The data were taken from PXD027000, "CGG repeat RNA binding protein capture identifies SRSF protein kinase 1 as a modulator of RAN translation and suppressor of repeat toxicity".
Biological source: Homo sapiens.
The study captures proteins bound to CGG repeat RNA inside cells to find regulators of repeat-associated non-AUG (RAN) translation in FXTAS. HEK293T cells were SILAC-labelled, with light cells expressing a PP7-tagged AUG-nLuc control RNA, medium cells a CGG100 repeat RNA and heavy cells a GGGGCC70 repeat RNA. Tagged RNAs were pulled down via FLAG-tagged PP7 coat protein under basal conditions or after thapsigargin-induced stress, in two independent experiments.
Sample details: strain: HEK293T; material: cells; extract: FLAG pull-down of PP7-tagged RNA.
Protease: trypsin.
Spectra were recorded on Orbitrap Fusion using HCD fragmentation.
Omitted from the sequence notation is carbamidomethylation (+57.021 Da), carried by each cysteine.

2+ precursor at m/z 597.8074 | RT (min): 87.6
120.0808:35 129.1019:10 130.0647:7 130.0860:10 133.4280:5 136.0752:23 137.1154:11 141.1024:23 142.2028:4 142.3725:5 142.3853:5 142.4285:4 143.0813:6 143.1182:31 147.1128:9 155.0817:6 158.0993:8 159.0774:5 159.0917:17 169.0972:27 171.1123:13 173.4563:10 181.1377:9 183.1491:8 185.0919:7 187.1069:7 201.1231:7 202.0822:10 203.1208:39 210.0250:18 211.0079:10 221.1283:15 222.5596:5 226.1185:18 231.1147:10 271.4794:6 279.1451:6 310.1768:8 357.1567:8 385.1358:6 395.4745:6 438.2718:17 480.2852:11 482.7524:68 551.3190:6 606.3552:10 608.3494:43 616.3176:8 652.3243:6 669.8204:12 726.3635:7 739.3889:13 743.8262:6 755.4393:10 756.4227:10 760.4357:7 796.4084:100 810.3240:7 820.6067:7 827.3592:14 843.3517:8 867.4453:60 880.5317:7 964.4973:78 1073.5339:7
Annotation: y8 796.41 | y10 964.50 | y10++ 482.75 | y9 867.45 | y6 608.35 | a2 203.12 | int GL-CO 143.12 | int PA 169.10 | int PA-CO 141.10 | int PAG 226.12 | int GL 171.11 | y7 739.39 | y4 480.29 | b2 231.11 | y1 181.14 | y2 310.18 | int PAGM 357.16 | y5 551.32
Peptide call: MVPAGMGAGLER[Label:13C(6)] [0.99]
Elemental formula: C43[13C]6H85N15O15S2
Calculated mass: 1193.5992 Da
Share of listed intensity explained: 57%
Protein: Heterogeneous nuclear ribonucleoprotein M (HNRNPM, P52272)
Protein's organism: Homo sapiens
Order taken from the database: M1-V2, G9-L10